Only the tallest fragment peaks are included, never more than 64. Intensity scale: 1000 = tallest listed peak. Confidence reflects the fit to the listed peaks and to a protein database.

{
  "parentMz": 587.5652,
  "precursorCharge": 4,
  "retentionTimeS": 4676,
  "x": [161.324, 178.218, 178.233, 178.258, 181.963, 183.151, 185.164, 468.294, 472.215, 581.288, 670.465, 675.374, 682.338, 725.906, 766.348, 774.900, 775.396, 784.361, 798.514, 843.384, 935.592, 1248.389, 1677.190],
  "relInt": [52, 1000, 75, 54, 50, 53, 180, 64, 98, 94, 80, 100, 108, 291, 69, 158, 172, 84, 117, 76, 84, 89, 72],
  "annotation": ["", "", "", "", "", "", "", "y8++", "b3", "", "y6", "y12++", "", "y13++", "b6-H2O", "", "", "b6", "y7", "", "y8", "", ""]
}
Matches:
- K[GG]NDPQSITADDLHQLLVVAR, probability 90%
PTMs: a diglycine remnant of ubiquitin on K1
Monoisotopic mass: 2346.2292 Da
Error: +1.1 ppm
Intensity explained: 31%
Cleavages seen: 7 of 19
Species: Homo sapiens
Measured neutral mass: 2346.232 Da

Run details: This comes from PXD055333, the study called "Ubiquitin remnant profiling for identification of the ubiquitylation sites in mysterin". The sample was prepared from Homo sapiens. Sample conditions: strain: HEK293T; material: cells; genotype: mysterin RING finger and RZ finger mutant (H4014N/H4509A) overexpression; extract: K-ε-GG ubiquitin remnant peptide enrichment. enzyme=trypsin. Fragmentation was carried out by HCD, with Orbitrap Fusion Lumos as the instrument.